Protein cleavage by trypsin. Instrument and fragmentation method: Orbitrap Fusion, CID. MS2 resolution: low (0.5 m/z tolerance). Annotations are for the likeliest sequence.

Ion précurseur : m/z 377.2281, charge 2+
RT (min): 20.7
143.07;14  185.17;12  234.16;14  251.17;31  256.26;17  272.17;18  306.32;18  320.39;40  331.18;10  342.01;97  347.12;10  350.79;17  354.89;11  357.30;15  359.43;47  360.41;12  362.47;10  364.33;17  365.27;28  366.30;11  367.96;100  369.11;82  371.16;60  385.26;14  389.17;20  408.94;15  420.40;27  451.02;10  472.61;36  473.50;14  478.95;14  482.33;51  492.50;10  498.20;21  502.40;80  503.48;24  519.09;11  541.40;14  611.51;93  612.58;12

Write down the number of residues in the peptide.
7 amino acid residues.

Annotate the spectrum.
b_2 143.07
y_1 185.17
y_2 256.26
b_3 272.17
y_5²⁺ 306.32
y_6²⁺ 342.01
precursor-H2O²⁺ 367.96
b_4 385.26
y_4 482.33
b_5 498.20
y_5 611.51
y_5 isotope 612.58

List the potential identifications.
AAEILAR[Label:13C(6)15N(4)]
Assignment confidence: 99%

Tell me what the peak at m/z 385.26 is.
The peak at m/z 385.26 comes from b_4, that is, the first 4 residues (AAEI), charge 1+.

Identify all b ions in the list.
b2, b3, b4 and b5.